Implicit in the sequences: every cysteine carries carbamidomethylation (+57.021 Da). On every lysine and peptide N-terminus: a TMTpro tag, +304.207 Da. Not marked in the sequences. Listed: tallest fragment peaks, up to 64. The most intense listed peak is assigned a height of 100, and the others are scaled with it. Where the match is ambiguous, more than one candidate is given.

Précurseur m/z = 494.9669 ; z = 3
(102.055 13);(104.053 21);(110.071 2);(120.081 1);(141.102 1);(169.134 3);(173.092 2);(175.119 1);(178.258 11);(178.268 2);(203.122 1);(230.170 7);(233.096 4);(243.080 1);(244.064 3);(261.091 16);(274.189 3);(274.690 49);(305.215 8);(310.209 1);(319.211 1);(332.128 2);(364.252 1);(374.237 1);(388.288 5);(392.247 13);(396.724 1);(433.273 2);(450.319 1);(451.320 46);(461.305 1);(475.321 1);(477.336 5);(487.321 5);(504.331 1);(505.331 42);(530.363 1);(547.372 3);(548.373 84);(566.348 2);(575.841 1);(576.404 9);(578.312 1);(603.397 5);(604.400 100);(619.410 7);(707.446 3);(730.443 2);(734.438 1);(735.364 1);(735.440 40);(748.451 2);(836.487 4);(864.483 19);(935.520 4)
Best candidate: SLVMEAPK (prob. 99%)
Molecular formula: C54[13C]14H117N11[15N]4O18S; Monoisotopic mass: 1481.8773 Da; Mass error: +1.1 ppm; Bonds covered: 7 of 7; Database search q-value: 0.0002; Protein match: Delta-sarcoglycan (Sgcd, P82347); Protein positions: 198-205; Taxon: Mus musculus; Precursor neutral mass: 1481.879 Da; Residues whose order the peaks leave open: none
Peak identities:
102.055 → immonium E
104.053 → immonium M
233.096 → int(ME-CO)
243.080 → int(ME-H2O)
261.091 → int(ME)
274.690 → y2(2+)
305.215 → whole tag
310.209 → y3(2+)
332.128 → int(MEA)
364.252 → a1
392.247 → b1
451.320 → y1
477.336 → a2
487.321 → b2-H2O
505.331 → b2
530.363 → y2-H2O
548.373 → y2
576.404 → a3
604.400 → b3
619.410 → y3
707.446 → a4
730.443 → y4-H2O
735.440 → b4
748.451 → y4
836.487 → a5
864.483 → b5
935.520 → b6

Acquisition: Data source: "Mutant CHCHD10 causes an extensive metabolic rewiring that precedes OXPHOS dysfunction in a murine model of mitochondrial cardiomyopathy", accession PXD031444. The sample under study is from Mus musculus. Sample details: material: heart. Proteolytic enzyme: trypsin. Instrument: Orbitrap Fusion Lumos (fragmentation by HCD).